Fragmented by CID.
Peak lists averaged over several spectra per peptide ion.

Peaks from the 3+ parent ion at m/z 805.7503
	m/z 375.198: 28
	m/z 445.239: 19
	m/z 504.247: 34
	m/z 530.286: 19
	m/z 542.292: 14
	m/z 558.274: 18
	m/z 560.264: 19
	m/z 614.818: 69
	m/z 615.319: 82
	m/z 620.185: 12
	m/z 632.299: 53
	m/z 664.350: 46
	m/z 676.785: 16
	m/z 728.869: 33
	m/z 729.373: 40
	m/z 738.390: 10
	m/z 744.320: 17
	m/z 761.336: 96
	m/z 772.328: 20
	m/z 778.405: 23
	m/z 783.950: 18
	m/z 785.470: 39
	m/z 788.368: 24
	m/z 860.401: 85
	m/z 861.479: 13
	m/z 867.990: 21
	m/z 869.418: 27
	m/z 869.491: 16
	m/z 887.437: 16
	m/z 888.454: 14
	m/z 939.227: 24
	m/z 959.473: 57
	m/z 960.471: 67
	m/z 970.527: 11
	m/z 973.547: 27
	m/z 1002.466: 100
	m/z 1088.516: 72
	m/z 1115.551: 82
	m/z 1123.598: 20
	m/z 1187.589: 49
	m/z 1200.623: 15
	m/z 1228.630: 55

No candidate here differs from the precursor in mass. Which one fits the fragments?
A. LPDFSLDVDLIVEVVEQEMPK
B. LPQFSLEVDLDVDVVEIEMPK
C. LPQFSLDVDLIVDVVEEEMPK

The answer is A. Compare the matched b and y ions: 14 for A, 3 for B and 3 for C.

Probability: 99%
Peak assignments:
* 375.198 = y(3)+
* 504.247 = y(4)+
* 560.264 = b(5)+
* 632.299 = y(5)+
* 744.320 = y(6)-NH3+
* 761.336 = y(6)+
* 788.368 = b(7)+
* 860.401 = y(7)+
* 869.418 = b(8)-H2O+
* 887.437 = b(8)+
* 888.454 = b(8)+ 13C
* 959.473 = y(8)+
* 960.471 = y(8)+ 13C
* 1002.466 = b(9)+
* 1088.516 = y(9)+
* 1115.551 = b(10)+
* 1187.589 = y(10)+
* 1200.623 = a(11)+
* 1228.630 = b(11)+